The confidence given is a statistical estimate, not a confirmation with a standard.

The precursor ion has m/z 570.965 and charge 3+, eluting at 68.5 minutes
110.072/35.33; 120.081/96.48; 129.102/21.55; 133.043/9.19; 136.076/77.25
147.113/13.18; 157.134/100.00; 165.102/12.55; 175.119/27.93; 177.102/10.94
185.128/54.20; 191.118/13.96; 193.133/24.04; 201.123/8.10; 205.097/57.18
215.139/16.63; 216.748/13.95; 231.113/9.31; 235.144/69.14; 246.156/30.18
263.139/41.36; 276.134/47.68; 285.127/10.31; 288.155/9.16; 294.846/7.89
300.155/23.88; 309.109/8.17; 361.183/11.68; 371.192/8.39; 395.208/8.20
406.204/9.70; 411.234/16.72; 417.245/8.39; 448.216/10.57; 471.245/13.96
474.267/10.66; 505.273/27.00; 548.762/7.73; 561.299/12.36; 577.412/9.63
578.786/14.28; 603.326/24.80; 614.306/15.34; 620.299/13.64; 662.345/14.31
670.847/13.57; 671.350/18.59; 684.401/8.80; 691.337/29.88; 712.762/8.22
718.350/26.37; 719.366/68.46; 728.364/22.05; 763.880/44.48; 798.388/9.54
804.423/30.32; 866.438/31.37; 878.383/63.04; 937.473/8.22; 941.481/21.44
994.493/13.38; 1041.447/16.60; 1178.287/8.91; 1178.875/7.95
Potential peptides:
- ALADLASQHLADVSSGR (near certain, 99%)
Mods: none
Elemental formula: C71H119N23O26
Theoretical neutral mass: 1709.8697 Da
Share of listed intensity explained: 34%
Cleavages seen: 12 of 16
From protein: Ferrochelatase (A0A0F7SFW2)
Location: 349-365
Species: Phaffia rhodozyma
Residues the ladder does not order: A1-L2, S7-Q8, S14-G16
Identified fragments: 157.134 -> a(2), 185.128 -> b(2), 763.880 -> y(15)(2+), 110.072 -> immonium H, 804.423 -> y(8), 691.337 -> y(7), 175.119 -> y(1), 505.273 -> y(5), 300.155 -> int(LAD), 728.364 -> y(14)(2+), 941.481 -> y(9), 671.350 -> y(13)(2+)+i, 614.306 -> y(12)(2+), 578.786 -> y(11)(2+), 471.245 -> y(9)(2+), 620.299 -> y(6), 670.847 -> y(13)(2+), 406.204 -> y(4), 371.192 -> b(4)

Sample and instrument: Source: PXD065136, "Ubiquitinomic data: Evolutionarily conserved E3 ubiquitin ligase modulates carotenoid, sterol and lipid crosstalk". Sample organism: Phaffia rhodozyma. Experimental condition: strain: CBS 6938; material: cells; time: 12 h culture; extract: K-ε-GG ubiquitin remnant peptide enrichment. Digestion enzyme: trypsin. The instrument in this experiment was Q Exactive HF-X; ions were fragmented by HCD.